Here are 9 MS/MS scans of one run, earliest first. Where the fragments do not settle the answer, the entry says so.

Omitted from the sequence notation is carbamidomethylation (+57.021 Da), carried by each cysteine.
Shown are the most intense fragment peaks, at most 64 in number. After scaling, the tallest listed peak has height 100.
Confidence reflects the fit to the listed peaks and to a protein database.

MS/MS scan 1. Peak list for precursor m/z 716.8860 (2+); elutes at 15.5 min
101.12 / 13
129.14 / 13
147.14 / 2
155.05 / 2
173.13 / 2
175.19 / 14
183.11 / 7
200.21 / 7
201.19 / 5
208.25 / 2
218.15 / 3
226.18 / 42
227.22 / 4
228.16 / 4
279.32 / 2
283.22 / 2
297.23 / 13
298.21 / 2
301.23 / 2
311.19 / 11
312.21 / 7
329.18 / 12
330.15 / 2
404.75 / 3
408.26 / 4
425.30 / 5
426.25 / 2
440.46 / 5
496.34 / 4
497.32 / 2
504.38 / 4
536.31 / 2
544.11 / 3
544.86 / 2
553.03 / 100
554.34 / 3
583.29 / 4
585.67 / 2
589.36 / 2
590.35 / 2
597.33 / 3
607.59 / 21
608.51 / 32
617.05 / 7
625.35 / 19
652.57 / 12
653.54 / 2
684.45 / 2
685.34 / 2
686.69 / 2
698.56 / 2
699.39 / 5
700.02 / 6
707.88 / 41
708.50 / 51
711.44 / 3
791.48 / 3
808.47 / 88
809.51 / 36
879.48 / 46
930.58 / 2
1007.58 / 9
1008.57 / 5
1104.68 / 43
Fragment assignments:
879.48: y8
1007.58: y9
707.88: p-H2O(2+)
Proposed peptide: EAQPKAPQSALHR
Confidence: 60%
Other possibilities: nothing close

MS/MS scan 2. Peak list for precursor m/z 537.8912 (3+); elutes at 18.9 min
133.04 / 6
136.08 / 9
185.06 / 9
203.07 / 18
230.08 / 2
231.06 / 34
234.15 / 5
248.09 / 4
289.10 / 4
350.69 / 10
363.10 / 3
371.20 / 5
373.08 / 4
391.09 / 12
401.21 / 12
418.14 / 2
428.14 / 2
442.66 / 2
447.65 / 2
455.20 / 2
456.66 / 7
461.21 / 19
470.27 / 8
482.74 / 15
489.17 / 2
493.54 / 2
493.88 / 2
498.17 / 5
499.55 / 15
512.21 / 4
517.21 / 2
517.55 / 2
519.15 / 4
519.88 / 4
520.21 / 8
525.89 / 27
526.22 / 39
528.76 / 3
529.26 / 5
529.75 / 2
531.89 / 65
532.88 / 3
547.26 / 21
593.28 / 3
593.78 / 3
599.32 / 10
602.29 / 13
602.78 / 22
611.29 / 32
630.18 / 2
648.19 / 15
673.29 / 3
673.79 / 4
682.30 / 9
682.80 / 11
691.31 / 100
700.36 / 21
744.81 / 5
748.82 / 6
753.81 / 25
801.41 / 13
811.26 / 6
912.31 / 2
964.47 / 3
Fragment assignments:
234.15: y2
371.20: y3
470.27: y4
599.32: y5
700.36: y6
350.69: y6(2+)
801.41: y7
401.21: y7(2+)
964.47: y8
482.74: y8(2+)
547.26: y9(2+)
611.29: y10(2+)
691.31: y11(2+)
461.21: y11(3+)
748.82: y12(2+)
499.55: y12(3+)
231.06: b2
391.09: b3
519.15: b4
648.19: b5
811.26: b6
912.31: b7
602.29: y10-H2O(2+)
602.78: y10-NH3(2+)
682.30: y11-H2O(2+)
682.80: y11-NH3(2+)
373.08: b3-H2O
630.18: b5-H2O
203.07: a2
363.10: a3
531.89: p-H2O(3+)
289.10: int. CQ
418.14: int. CQE
133.04: immonium C(cam)
136.08: immonium Y
Proposed peptide: DDCQEYTTEVHSK
Confidence: 99%
Other possibilities: nothing close
Backbone bonds with an ion: 11 of 12

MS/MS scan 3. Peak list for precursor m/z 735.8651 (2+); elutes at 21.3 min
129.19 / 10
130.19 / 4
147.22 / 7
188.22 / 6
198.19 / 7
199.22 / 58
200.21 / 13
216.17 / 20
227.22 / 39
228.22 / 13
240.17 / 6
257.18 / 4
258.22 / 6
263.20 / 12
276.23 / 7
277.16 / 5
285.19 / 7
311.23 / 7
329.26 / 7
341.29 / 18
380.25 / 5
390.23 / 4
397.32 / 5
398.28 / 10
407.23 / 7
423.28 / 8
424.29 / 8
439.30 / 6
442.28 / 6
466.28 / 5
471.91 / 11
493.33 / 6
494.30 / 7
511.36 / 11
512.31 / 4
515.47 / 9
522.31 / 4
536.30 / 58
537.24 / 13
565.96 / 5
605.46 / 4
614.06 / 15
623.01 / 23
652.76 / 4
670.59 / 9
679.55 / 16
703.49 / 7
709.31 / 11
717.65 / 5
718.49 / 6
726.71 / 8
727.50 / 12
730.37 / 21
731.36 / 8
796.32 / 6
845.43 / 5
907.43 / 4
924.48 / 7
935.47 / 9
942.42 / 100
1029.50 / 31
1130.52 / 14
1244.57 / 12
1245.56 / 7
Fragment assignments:
942.42: y8
1130.52: y10
1244.57: y11
935.47: b9
Proposed peptide: ILNTSPDGHPYEK
Confidence: 90%
Other possibilities: nothing close
Backbone bonds with an ion: 4 of 12

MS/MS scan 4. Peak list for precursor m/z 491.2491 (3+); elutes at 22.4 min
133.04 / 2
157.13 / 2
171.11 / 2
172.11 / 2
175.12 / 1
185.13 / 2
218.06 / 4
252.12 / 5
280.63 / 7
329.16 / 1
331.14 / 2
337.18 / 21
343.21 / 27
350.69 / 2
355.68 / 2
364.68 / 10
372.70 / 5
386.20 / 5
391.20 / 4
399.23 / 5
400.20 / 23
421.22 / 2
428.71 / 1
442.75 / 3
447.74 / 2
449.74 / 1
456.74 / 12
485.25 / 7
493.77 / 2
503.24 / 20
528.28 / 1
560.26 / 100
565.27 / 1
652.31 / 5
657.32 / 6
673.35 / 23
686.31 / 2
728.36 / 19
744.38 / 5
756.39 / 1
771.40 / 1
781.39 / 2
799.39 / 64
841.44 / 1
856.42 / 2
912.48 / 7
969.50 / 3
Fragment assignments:
175.12: y1
343.21: y3
172.11: y3(2+)
503.24: y4
252.12: y4(2+)
560.26: y5
280.63: y5(2+)
673.35: y6
337.18: y6(2+)
744.38: y7
372.70: y7(2+)
528.28: b4
657.32: b5
329.16: b5(2+)
728.36: b6
364.68: b6(2+)
799.39: b7
400.20: b7(2+)
912.48: b8
456.74: b8(2+)
969.50: b9
485.25: b9(2+)
565.27: b10(2+)
355.68: b6-H2O(2+)
781.39: b7-H2O
391.20: b7-H2O(2+)
447.74: b8-H2O(2+)
771.40: a7
157.13: int. AL-CO
171.11: int. LG
185.13: int. AL
218.06: int. GC
331.14: int. LGC
133.04: immonium C(cam)
Proposed peptide: LREEEAALGCPAR
Confidence: 99%
Other possibilities: nothing close
Backbone bonds with an ion: 8 of 12

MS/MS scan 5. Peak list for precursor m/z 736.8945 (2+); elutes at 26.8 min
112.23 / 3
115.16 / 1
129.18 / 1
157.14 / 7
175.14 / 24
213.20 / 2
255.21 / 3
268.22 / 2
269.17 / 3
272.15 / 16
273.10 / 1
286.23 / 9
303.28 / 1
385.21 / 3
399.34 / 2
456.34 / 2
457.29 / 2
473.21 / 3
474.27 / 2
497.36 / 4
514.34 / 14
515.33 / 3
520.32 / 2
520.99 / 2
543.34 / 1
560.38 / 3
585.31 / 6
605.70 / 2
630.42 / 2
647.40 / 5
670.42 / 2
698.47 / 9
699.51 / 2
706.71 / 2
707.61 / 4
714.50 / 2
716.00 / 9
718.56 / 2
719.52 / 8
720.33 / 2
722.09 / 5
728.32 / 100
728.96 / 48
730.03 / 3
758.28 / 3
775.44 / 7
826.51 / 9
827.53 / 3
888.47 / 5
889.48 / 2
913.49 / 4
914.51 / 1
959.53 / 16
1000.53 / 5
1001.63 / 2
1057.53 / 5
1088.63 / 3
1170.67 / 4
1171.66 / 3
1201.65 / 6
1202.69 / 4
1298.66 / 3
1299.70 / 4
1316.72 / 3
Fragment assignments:
959.53: y9
1201.65: y11
913.49: b8
1057.53: b10
1298.66: b12
Proposed peptide: RDLEALQSSGLQR
Confidence: 90%
Other possibilities: nothing close
Backbone bonds with an ion: 5 of 12

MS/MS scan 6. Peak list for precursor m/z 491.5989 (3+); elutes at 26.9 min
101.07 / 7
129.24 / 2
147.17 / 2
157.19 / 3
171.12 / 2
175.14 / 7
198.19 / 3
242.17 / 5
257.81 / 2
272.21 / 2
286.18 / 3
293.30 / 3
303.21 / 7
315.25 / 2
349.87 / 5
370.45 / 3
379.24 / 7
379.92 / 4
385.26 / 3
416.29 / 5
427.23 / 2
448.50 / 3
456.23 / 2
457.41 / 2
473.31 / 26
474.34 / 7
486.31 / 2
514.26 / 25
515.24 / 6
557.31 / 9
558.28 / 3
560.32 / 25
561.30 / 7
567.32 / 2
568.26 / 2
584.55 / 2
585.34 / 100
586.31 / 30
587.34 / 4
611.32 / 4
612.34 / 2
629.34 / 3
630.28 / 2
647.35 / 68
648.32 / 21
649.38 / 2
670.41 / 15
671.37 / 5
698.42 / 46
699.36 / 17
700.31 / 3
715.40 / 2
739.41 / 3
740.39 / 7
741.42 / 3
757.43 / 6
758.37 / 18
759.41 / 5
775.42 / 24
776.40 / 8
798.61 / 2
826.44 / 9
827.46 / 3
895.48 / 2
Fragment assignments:
560.32: y5
647.35: y6
514.26: b4
826.44: b7
629.34: y6-H2O
758.37: y7-NH3
895.48: b8-H2O
Proposed peptide: RDLEALQSSGLQR
Confidence: 90%
Other possibilities: nothing close
Backbone bonds with an ion: 3 of 12

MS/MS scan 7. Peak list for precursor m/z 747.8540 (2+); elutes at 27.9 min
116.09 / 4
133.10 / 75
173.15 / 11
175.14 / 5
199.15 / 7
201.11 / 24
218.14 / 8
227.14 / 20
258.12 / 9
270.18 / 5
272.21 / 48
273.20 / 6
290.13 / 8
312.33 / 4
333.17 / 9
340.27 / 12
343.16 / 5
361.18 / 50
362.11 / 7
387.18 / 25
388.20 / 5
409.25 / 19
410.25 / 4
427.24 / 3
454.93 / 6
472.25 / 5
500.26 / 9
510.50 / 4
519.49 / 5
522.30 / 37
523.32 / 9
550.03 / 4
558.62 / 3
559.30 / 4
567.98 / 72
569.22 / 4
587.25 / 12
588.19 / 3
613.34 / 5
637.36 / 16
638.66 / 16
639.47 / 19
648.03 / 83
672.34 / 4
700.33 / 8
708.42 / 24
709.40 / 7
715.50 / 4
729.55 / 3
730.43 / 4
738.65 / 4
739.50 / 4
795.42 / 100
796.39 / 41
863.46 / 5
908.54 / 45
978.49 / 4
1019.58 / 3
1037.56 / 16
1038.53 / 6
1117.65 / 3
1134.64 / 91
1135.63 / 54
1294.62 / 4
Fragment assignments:
795.42: y7
1037.56: y9
1294.62: y11
Proposed peptide: AECPEISADLHPR
Confidence: 90%
Other possibilities: nothing close
Backbone bonds with an ion: 3 of 12

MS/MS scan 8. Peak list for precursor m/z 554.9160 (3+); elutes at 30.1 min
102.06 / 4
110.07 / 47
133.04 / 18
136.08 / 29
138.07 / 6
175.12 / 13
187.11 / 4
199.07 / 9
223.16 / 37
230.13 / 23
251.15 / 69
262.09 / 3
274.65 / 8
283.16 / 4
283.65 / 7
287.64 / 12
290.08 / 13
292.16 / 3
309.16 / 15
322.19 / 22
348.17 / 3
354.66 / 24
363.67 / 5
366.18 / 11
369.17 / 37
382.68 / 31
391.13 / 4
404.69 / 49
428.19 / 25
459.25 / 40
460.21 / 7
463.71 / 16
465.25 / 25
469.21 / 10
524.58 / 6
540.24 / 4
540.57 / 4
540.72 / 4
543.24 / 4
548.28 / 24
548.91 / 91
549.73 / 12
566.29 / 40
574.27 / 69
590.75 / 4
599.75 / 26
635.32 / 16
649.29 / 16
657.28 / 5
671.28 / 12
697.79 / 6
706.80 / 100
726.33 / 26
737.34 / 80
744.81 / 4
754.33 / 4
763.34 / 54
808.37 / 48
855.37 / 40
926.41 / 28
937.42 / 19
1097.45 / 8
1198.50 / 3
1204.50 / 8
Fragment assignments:
175.12: y1
322.19: y2
459.25: y3
230.13: y3(2+)
574.27: y4
287.64: y4(2+)
737.34: y5
369.17: y5(2+)
808.37: y6
404.69: y6(2+)
937.42: y7
469.21: y7(2+)
1097.45: y8
1198.50: y9
599.75: y9(2+)
649.29: y10(2+)
706.80: y11(2+)
763.34: y12(2+)
251.15: b2
366.18: b3
465.25: b4
566.29: b5
283.65: b5(2+)
726.33: b6
363.67: b6(2+)
855.37: b7
428.19: b7(2+)
926.41: b8
463.71: b8(2+)
1204.50: b10
671.28: b11(2+)
744.81: b12(2+)
460.21: y7-H2O(2+)
540.72: y8-NH3(2+)
590.75: y9-H2O(2+)
697.79: y11-H2O(2+)
754.33: y12-H2O(2+)
348.17: b3-H2O
548.28: b5-H2O
274.65: b5-H2O(2+)
354.66: b6-H2O(2+)
223.16: a2
548.91: p-H2O(3+)
262.09: int. TC
290.08: int. CE
391.13: int. TCE
102.06: immonium E
110.07: immonium H
133.04: immonium C(cam)
136.08: immonium Y
Proposed peptide: HLDVTCEAYDHFR
Confidence: 99%
Other possibilities: nothing close
Backbone bonds with an ion: 12 of 12

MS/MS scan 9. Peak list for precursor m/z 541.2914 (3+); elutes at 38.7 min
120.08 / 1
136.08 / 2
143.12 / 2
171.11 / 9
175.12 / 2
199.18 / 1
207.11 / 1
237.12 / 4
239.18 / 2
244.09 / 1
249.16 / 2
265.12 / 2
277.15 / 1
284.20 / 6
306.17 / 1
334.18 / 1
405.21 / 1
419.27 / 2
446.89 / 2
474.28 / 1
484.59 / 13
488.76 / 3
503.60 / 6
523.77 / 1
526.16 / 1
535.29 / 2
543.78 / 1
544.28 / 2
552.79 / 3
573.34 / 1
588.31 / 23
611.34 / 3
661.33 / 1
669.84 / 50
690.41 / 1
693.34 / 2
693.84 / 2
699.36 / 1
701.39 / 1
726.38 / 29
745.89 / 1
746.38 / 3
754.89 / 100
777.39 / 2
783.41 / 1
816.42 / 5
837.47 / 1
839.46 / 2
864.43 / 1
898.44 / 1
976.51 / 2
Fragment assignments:
175.12: y1
474.28: y3
611.34: y4
306.17: y4(2+)
839.46: y6
976.51: y7
488.76: y7(2+)
552.79: y8(2+)
588.31: y9(2+)
669.84: y10(2+)
446.89: y10(3+)
484.59: y11(3+)
754.89: y12(2+)
503.60: y12(3+)
171.11: b2
284.20: b3
783.41: b7
543.78: y8-H2O(2+)
544.28: y8-NH3(2+)
661.33: y10-NH3(2+)
745.89: y12-H2O(2+)
746.38: y12-NH3(2+)
143.12: a2
535.29: p-H2O(3+)
249.16: int. LY-CO
277.15: int. LY
334.18: int. GLY
405.21: int. GLYA
136.08: immonium Y
Proposed peptide: IGLYAQHLDHWLR
Confidence: 99%
Other possibilities: nothing close
Backbone bonds with an ion: 10 of 12

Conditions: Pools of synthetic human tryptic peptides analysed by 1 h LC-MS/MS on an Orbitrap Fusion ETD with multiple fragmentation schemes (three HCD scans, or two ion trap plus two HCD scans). The sample: run type: standard. Method used for fragmentation: HCD. The sample consists of synthetic peptides.